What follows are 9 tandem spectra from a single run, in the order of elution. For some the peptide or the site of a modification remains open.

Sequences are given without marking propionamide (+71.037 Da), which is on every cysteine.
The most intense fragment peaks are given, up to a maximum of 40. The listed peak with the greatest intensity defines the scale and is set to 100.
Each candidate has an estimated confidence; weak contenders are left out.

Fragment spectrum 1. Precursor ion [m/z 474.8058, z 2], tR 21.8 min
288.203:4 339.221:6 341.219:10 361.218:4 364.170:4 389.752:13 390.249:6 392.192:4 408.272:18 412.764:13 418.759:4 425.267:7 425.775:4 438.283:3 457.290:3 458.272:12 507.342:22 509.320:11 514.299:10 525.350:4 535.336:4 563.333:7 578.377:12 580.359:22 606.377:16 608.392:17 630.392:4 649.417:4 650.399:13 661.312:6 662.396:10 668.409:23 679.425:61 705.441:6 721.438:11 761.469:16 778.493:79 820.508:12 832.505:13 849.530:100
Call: VAVVRT[Dehydrated]PPK
Confidence in the match: 90%
Mods: dehydration on T6
Bonds covered: 7 of 8
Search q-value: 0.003
Precursor neutral mass: 947.597 Da
Matched peaks:
288.203 4 unassigned
339.221 6 unassigned
341.219 10 y3
361.218 4 unassigned
364.170 4 unassigned
389.752 13 y7^2
390.249 6 unassigned
392.192 4 unassigned
408.272 18 unassigned
412.764 13 unassigned
418.759 4 unassigned
425.267 7 y8^2
425.775 4 unassigned
438.283 3 VVRT[Dehydrated] internal
457.290 3 unassigned
458.272 12 unassigned
507.342 22 b5-18
509.320 11 unassigned
514.299 10 unassigned
525.350 4 b5
535.336 4 unassigned
563.333 7 y5-17
578.377 12 unassigned
580.359 22 y5
606.377 16 unassigned
608.392 17 b6
630.392 4 unassigned
649.417 4 unassigned
650.399 13 unassigned
661.312 6 unassigned
662.396 10 y6-17
668.409 23 unassigned
679.425 61 y6
705.441 6 b7
721.438 11 unassigned
761.469 16 y7-17
778.493 79 y7
820.508 12 unassigned
832.505 13 y8-17
849.530 100 y8

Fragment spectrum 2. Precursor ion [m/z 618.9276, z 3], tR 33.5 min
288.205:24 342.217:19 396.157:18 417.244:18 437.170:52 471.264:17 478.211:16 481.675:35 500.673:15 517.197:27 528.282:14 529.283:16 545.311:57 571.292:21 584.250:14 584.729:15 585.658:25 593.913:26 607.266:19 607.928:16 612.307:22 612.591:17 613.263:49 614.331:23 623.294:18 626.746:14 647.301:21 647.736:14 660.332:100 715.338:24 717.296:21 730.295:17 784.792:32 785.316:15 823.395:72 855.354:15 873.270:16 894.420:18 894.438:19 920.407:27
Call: QASHAQLGDAYDQEIR + an iron(III) ion in place of three protons (+52.911 Da) (site open)
Confidence in the match: 40%
Precursor neutral mass: 1853.761 Da
Matched peaks:
288.205 24 y2
342.217 19 unassigned
396.157 18 unassigned
417.244 18 y3
437.170 52 unassigned
471.264 17 unassigned
478.211 16 b5-17
481.675 35 unassigned
500.673 15 unassigned
517.197 27 unassigned
528.282 14 y4-17
529.283 16 unassigned
545.311 57 y4
571.292 21 unassigned
584.250 14 unassigned
584.729 15 unassigned
585.658 25 unassigned
593.913 26 unassigned
607.266 19 unassigned
607.928 16 unassigned
612.307 22 unassigned
612.591 17 unassigned
613.263 49 prec-17^3
614.331 23 unassigned
623.294 18 b6
626.746 14 unassigned
647.301 21 unassigned
647.736 14 unassigned
660.332 100 y5
715.338 24 unassigned
717.296 21 unassigned
730.295 17 unassigned
784.792 32 unassigned
785.316 15 unassigned
823.395 72 y6
855.354 15 y15-17^2
873.270 16 unassigned
894.420 18 unassigned
894.438 19 y7
920.407 27 unassigned

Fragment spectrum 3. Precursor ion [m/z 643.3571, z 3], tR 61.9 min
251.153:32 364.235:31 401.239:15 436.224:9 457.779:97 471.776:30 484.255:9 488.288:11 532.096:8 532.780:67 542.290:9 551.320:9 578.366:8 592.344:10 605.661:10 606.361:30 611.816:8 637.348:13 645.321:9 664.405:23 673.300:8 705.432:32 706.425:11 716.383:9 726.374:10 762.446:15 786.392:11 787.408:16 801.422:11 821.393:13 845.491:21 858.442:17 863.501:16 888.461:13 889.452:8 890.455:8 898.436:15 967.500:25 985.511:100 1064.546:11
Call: not identified
Precursor neutral mass: 1927.049 Da

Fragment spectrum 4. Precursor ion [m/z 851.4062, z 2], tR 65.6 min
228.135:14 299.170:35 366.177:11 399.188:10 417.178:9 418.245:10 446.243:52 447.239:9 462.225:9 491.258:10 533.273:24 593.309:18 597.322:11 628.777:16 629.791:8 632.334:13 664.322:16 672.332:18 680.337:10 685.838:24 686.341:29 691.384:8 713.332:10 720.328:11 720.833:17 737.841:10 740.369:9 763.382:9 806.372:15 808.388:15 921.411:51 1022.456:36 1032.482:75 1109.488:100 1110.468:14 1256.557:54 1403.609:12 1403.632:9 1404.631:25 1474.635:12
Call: NIAFFSTN[Deamidated]CVEGTAR
Confidence in the match: 99%
Mods: deamidation on N8
Bonds covered: 9 of 14
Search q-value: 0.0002
Precursor neutral mass: 1700.798 Da
Matched peaks:
228.135 14 b2
299.170 35 b3
366.177 11 unassigned
399.188 10 unassigned
417.178 9 unassigned
418.245 10 a4
446.243 52 b4
447.239 9 unassigned
462.225 9 unassigned
491.258 10 unassigned
533.273 24 y5
593.309 18 b5
597.322 11 unassigned
628.777 16 y11^2
629.791 8 unassigned
632.334 13 y6
664.322 16 unassigned
672.332 18 unassigned
680.337 10 b6
685.838 24 unassigned
686.341 29 unassigned
691.384 8 unassigned
713.332 10 unassigned
720.328 11 unassigned
720.833 17 unassigned
737.841 10 y13^2
740.369 9 unassigned
763.382 9 b7-18
806.372 15 y7
808.388 15 unassigned
921.411 51 y8
1022.456 36 y9
1032.482 75 unassigned
1109.488 100 y10
1110.468 14 unassigned
1256.557 54 y11
1403.609 12 unassigned
1403.632 9 y12
1404.631 25 unassigned
1474.635 12 y13

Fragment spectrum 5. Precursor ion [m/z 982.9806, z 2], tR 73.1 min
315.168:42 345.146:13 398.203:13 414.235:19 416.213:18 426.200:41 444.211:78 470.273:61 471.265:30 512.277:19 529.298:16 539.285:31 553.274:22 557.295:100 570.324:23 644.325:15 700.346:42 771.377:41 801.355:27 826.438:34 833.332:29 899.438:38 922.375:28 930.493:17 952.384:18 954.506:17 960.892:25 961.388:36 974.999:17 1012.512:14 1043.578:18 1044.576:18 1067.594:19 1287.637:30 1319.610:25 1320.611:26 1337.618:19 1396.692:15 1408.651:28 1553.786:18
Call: not identified
Precursor neutral mass: 1963.947 Da

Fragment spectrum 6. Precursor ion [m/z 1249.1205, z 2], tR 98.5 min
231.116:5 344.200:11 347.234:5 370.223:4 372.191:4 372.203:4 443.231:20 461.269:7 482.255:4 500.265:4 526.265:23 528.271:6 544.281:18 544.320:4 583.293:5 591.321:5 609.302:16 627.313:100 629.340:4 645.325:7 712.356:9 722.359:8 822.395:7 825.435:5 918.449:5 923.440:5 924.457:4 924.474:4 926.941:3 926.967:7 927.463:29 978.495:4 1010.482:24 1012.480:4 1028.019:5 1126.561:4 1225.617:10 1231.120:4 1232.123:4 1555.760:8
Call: [Glu->pyro-Glu]-EFIATTPSITTETISTTMENSLK
Confidence in the match: 40%
Precursor neutral mass: 2496.226 Da
Matched peaks:
231.116 5 a2
344.200 11 a3
347.234 5 y3
370.223 4 unassigned
372.191 4 b3
372.203 4 unassigned
443.231 20 b4
461.269 7 y4
482.255 4 unassigned
500.265 4 unassigned
526.265 23 b5-18
528.271 6 unassigned
544.281 18 b5
544.320 4 unassigned
583.293 5 unassigned
591.321 5 unassigned
609.302 16 unassigned
627.313 100 b6-18
629.340 4 unassigned
645.325 7 b6
712.356 9 unassigned
722.359 8 unassigned
822.395 7 y7
825.435 5 unassigned
918.449 5 y17-17^2
923.440 5 y8
924.457 4 unassigned
924.474 4 b9-18
926.941 3 unassigned
926.967 7 y17^2
927.463 29 unassigned
978.495 4 unassigned
1010.482 24 y9
1012.480 4 unassigned
1028.019 5 y19^2
1126.561 4 b11-18
1225.617 10 unassigned
1231.120 4 unassigned
1232.123 4 unassigned
1555.760 8 y14

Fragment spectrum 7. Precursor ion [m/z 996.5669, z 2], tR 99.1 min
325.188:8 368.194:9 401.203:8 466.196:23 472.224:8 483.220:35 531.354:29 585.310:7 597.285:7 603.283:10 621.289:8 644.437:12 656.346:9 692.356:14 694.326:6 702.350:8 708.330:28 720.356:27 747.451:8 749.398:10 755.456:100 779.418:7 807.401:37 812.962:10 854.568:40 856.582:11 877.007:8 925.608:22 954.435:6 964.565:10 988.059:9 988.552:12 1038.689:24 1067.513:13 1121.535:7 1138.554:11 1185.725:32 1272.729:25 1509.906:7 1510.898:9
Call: [Formyl]-INQDPQVMLAPLISIALK
Confidence in the match: 30%
Precursor neutral mass: 1991.119 Da
Matched peaks:
325.188 8 PQV internal
368.194 9 unassigned
401.203 8 unassigned
466.196 23 unassigned
472.224 8 unassigned
483.220 35 unassigned
531.354 29 y5
585.310 7 unassigned
597.285 7 unassigned
603.283 10 unassigned
621.289 8 unassigned
644.437 12 y6
656.346 9 unassigned
692.356 14 unassigned
694.326 6 unassigned
702.350 8 unassigned
708.330 28 unassigned
720.356 27 unassigned
747.451 8 y14^2
749.398 10 unassigned
755.456 100 unassigned
779.418 7 unassigned
807.401 37 unassigned
812.962 10 unassigned
854.568 40 y8
856.582 11 unassigned
877.007 8 unassigned
925.608 22 y9
954.435 6 b8
964.565 10 unassigned
988.059 9 prec-17^2
988.552 12 prec-17^2 M+1
1038.689 24 y10
1067.513 13 b9
1121.535 7 b10-17
1138.554 11 b10
1185.725 32 unassigned
1272.729 25 unassigned
1509.906 7 unassigned
1510.898 9 unassigned

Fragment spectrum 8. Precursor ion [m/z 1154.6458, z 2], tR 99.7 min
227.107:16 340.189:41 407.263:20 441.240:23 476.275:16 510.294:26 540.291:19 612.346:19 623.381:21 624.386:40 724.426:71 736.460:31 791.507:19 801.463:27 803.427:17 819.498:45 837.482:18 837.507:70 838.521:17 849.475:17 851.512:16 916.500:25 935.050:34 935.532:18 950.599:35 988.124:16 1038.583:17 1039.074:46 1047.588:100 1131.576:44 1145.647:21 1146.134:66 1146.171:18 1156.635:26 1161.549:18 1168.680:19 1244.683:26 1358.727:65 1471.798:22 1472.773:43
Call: LTPELGLILNLNTN[Deamidated]GLHSFLK
Confidence in the match: 95%
Mods: deamidation on N14
Bonds covered: 11 of 20
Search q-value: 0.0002
Precursor neutral mass: 2307.277 Da
Matched peaks:
227.107 16 unassigned
340.189 41 PEL internal
407.263 20 y3
441.240 23 b4
476.275 16 unassigned
510.294 26 PELGL internal
540.291 19 unassigned
612.346 19 unassigned
623.381 21 PELGLI internal
624.386 40 unassigned
724.426 71 b7
736.460 31 unassigned
791.507 19 unassigned
801.463 27 y7
803.427 17 unassigned
819.498 45 b8-18
837.482 18 unassigned
837.507 70 b8
838.521 17 unassigned
849.475 17 y15^2
851.512 16 unassigned
916.500 25 y8
935.050 34 unassigned
935.532 18 unassigned
950.599 35 b9
988.124 16 unassigned
1038.583 17 y19-18^2
1039.074 46 y19-17^2
1047.588 100 y19^2
1131.576 44 y10
1145.647 21 prec-18^2
1146.134 66 prec-17^2
1146.171 18 unassigned
1156.635 26 unassigned
1161.549 18 unassigned
1168.680 19 unassigned
1244.683 26 y11
1358.727 65 y12
1471.798 22 y13
1472.773 43 unassigned

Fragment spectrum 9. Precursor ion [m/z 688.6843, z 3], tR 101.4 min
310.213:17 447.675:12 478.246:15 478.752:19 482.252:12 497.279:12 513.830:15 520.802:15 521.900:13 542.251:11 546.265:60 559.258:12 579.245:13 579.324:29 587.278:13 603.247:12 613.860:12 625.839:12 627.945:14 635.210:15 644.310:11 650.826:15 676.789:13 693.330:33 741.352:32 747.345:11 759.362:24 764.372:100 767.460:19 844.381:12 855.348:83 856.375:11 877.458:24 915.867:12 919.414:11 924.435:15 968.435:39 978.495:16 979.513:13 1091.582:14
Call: DVPW[Trp->Kynurenin]GVDSLITLAFQDQR
Confidence in the match: 35%
Precursor neutral mass: 2063.031 Da
Matched peaks:
310.213 17 unassigned
447.675 12 unassigned
478.246 15 unassigned
478.752 19 unassigned
482.252 12 unassigned
497.279 12 unassigned
513.830 15 unassigned
520.802 15 unassigned
521.900 13 unassigned
542.251 11 unassigned
546.265 60 y4
559.258 12 b5
579.245 13 unassigned
579.324 29 unassigned
587.278 13 unassigned
603.247 12 unassigned
613.860 12 unassigned
625.839 12 unassigned
627.945 14 unassigned
635.210 15 unassigned
644.310 11 unassigned
650.826 15 unassigned
676.789 13 unassigned
693.330 33 y5
741.352 32 unassigned
747.345 11 y6-17
759.362 24 unassigned
764.372 100 y6
767.460 19 unassigned
844.381 12 unassigned
855.348 83 unassigned
856.375 11 unassigned
877.458 24 y7
915.867 12 unassigned
919.414 11 unassigned
924.435 15 unassigned
968.435 39 unassigned
978.495 16 y8
979.513 13 unassigned
1091.582 14 y9

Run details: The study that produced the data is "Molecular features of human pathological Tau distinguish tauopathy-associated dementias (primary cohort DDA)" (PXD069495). Source species: Homo sapiens. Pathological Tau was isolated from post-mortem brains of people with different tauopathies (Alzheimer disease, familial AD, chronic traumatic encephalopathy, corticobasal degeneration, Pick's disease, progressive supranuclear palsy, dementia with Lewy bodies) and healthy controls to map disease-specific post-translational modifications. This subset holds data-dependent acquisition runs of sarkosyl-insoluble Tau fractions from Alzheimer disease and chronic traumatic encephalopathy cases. Cortex homogenised, sarkosyl-insoluble fraction isolated by ultracentrifugation, FASP trypsin digestion with acrylamide alkylation, C18 desalting; nanoElute C18 90 min gradient on timsTOF Pro in DDA-PASEF mode. Sample details: material: cerebral cortex; clinical group: Alzheimer disease; extract: sarkosyl-insoluble fraction. Digestion of the proteins employed trypsin. Acquired on timsTOF Pro.